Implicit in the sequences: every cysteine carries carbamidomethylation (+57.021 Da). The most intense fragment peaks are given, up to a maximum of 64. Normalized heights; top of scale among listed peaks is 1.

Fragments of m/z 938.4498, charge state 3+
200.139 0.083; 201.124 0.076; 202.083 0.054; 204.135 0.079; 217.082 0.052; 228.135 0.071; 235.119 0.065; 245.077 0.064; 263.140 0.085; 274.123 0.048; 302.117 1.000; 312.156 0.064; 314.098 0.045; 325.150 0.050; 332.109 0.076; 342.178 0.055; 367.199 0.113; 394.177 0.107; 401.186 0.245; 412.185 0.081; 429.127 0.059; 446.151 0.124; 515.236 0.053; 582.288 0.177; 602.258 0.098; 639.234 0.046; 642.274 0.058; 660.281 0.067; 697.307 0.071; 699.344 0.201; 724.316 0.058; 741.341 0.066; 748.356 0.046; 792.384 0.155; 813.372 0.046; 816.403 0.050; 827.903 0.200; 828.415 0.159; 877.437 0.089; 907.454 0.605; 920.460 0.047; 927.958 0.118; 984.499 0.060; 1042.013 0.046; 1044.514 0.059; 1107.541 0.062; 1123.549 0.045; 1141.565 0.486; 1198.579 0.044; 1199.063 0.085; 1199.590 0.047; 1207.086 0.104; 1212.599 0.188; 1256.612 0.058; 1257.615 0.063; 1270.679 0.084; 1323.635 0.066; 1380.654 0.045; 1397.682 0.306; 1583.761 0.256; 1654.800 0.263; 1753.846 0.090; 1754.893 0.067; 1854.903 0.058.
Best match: (ac)-MQVNSEDITVAWGQAPHPLDSQYGK
Reliability: very strong
Elemental formula: C123H185N33O41S; Precursor mass error: +5.3 ppm; Backbone bonds with an ion: 19 of 24; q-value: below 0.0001; Neutral mass: 2812.328 Da
Fragment matches:
- 200.139: int QV-CO
- 201.124: int TV
- 202.083: int NS
- 204.135: y2+
- 217.082: int SE
- 228.135: int QV
- 235.119: int PH
- 245.077: int ED
- 274.123: a2+
- 302.117: b2+
- 314.098: int SED-H2O
- 332.109: int SED
- 342.178: int QVN
- 367.199: y3+
- 401.186: b3+
- 446.151: int NSED
- 515.236: b4+
- 582.288: y5+
- 602.258: b5+
- 697.307: y6+
- 699.344: y13++
- 792.384: y14++
- 827.903: y15++
- 877.437: y16++
- 907.454: y8+
- 927.958: y17++
- 984.499: y18++
- 1042.013: y19++
- 1044.514: y9+
- 1123.549: y10-H2O+
- 1141.565: y10+
- 1207.086: y22++
- 1212.599: y11+
- 1256.612: y23++
- 1323.635: y12-NH3+
- 1380.654: y13-NH3+
- 1397.682: y13+
- 1583.761: y14+
- 1654.800: y15+
- 1854.903: y17+

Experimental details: Proteins were cut into peptides with trypsin. The experiment used HCD for fragmentation.